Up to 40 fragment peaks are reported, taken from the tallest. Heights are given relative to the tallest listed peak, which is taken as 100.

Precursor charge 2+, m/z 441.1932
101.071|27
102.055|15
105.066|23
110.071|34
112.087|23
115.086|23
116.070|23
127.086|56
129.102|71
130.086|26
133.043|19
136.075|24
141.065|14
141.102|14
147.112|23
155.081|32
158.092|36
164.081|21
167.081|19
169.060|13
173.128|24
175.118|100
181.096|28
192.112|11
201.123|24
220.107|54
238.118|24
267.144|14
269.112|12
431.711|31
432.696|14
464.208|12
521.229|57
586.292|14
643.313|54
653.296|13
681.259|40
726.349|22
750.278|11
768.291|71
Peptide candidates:
* ISC(cam)GSSDR	secure, 99%
Matched intensity: 36%; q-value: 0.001; Protein's organism: Brugia malayi; Order not fixed by the main ion series: S5-D7
Annotated peaks: 175.12 y1 +R | 464.21 y4 +SSD | 521.23 y5 +G | 681.26 y6 +C(cam) | 768.29 y7 +S | 201.12 b2 +IS | 158.09 y1-NH3 | 750.28 y7-H2O | 173.13 a2 | 112.09 immonium R-NH3 | 133.04 immonium C(cam)

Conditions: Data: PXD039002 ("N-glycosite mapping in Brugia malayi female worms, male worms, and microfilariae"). Organism of origin: Brugia malayi. The digestion used trypsin. Note that the data were acquired on Q Exactive with HCD fragmentation.